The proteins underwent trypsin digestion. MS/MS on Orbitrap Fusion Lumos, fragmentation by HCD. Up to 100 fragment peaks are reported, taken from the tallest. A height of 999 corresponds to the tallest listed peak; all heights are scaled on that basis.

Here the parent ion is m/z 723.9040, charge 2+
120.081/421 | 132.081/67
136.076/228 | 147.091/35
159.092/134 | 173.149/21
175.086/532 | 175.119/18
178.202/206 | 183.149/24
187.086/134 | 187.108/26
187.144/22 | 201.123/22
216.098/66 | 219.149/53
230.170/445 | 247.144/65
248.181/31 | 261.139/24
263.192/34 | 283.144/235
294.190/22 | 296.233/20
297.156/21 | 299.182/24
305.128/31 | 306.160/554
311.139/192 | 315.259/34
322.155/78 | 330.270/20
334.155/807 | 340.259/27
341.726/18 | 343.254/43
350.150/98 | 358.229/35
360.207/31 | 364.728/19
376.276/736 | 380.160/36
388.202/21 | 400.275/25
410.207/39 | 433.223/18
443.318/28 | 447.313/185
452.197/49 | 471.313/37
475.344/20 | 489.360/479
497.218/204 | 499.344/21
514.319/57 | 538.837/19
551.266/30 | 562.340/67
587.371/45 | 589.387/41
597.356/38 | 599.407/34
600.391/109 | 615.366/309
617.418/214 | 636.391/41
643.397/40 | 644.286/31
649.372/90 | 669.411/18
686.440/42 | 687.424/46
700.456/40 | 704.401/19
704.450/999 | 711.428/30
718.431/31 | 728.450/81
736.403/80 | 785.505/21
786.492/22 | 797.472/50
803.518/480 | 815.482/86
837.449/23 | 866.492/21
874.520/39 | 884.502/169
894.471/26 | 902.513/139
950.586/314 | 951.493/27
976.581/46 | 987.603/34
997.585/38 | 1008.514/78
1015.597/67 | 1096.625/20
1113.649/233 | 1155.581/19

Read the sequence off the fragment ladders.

Precursor (2+) at m/z 723.9040: neutral mass 1445.793 Da.

y ladder as read from the C-terminus, with water plus a proton (19.018) as the base:
y1 376.276: +357.258 = K(+229.16)
y2 489.360: +113.084 = L/I
y3 617.418: +128.058 = Q
y4 704.450: +87.032 = S
y5 803.518: +99.068 = V
y6 950.586: +147.068 = F
y7 1113.649: +163.063 = Y
The whole peptide (MH+) lies 333.15 above the last y ion, matching a gap that fits F + W (order open)

Reading from the N-terminal end, the b series starts at a proton (1.007):
b2 334.155: +333.148 = a gap that fits F + W (order open)
b3 497.218: +163.063 = Y
b4 644.286: +147.068 = F

The steps fix [333.148]YFVSQLK(tmt), where a mass stands for residues that they leave open. Leu and Ile weigh the same, so both are written L.

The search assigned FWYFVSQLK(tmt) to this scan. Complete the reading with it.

333.148: FW, 333.148 by calculation
Total: 1445.791 Da calculated, 1445.793 Da from the precursor.

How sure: 99%
Ions assigned:
120.081,immonium F
136.076,immonium Y
159.092,immonium W
187.108,internal VS
216.098,internal SQ
219.149,internal FV-CO
230.170,cleaved tag
247.144,internal FV
283.144,internal YF-CO
306.160,a2
311.139,internal YF
322.155,internal WY-CO
334.155,b2
350.150,internal WY
376.276,y1
410.207,internal YFV
489.360,y2
497.218,b3
599.407,y3-H2O
600.391,y3-NH3
617.418,y3
644.286,b4
686.440,y4-H2O
687.424,y4-NH3
704.450,y4
785.505,y5-H2O
786.492,y5-NH3
803.518,y5
950.586,y6
1096.625,y7-NH3
1113.649,y7